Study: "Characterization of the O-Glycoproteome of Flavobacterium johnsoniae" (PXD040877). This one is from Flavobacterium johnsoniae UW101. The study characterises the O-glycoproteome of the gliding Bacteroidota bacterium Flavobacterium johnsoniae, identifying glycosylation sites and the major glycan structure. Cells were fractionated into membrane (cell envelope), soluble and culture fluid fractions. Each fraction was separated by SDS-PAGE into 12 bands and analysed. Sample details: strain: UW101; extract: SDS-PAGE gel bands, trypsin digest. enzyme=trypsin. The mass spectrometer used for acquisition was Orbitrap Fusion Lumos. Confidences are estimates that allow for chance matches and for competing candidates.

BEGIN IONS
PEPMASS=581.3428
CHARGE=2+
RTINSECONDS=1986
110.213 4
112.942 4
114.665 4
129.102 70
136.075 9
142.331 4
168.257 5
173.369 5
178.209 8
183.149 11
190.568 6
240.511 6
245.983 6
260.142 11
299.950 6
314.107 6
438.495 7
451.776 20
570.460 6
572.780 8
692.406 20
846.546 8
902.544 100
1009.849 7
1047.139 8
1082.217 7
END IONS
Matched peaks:
692.406 y5
902.544 y7 +PI
451.776 y7^2
260.142 b2 +MK
136.075 imm. Y
Proposed peptide: MKPILQLYR
Confidence: strong
Other contenders: -
Modifications: none
Bonds covered: 2 of 8
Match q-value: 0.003
Protein's organism: Flavobacterium johnsoniae